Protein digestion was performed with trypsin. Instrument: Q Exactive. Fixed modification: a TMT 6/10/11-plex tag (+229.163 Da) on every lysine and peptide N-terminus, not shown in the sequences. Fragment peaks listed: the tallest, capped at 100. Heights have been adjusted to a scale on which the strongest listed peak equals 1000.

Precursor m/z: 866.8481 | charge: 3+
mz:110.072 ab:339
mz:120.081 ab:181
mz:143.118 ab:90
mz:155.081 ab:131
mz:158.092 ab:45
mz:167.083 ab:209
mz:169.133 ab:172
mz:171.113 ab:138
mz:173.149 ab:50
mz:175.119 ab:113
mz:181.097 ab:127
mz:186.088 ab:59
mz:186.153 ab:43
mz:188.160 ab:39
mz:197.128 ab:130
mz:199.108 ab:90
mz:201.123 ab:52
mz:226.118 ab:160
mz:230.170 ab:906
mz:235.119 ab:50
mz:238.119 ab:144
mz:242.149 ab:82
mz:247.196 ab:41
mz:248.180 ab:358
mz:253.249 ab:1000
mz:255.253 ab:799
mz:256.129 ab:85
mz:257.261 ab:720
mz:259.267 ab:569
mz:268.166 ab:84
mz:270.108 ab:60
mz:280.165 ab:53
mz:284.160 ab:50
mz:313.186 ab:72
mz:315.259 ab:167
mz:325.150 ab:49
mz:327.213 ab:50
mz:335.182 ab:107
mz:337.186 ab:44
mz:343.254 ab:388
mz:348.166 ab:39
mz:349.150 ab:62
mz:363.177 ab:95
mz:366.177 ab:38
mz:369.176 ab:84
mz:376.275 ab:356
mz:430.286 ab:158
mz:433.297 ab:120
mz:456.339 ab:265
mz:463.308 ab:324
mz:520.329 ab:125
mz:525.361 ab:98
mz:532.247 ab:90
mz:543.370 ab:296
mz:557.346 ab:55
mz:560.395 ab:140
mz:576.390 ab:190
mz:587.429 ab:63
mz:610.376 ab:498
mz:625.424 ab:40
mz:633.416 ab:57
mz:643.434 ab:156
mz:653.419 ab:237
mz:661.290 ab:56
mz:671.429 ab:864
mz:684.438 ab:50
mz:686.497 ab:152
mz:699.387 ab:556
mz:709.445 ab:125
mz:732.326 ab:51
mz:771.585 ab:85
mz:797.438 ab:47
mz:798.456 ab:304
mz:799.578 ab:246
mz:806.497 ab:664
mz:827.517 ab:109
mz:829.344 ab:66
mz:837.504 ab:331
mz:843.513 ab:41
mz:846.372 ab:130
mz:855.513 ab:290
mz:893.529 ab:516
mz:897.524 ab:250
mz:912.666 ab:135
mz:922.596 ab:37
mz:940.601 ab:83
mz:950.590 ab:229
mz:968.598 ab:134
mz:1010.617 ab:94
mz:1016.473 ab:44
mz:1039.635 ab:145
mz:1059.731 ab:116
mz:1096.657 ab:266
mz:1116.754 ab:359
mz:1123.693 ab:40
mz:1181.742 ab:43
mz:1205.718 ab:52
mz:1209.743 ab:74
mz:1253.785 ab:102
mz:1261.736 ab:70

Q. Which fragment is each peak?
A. 376.275 is y1 +K, 463.308 is y2 +S, 610.376 is y3 +F, 709.445 is y4 +V, 806.497 is y5 +P, 893.529 is y6 +S, 1261.736 is y10, 343.254 is b1 +I, 456.339 is b2 +L, 543.370 is b3 +S, 671.429 is b4 +Q, 855.513 is b6 +PS, 968.598 is b7 +L, 1039.635 is b8 +A, 1096.657 is b9 +G, 1209.743 is b10 +L, 525.361 is b3-H2O, 653.419 is b4-H2O, 837.504 is b6-H2O, 950.590 is b7-H2O, 315.259 is a1, 643.434 is a4, 827.517 is a6, 940.601 is a7, 1181.742 is a10, 238.119 is int(GPT-H2O), 242.149 is int(LAG), 256.129 is int(GPT), 284.160 is int(SPV), 120.081 is imm F, 230.170 is whole tag

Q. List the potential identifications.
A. ILSQPSLAGLQGPTISPVFSK 0.99

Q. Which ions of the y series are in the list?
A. y1, y2, y3, y4, y5, y6 and y10.

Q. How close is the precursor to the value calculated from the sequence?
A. The expected m/z is 866.8472, making the error +1.0 ppm.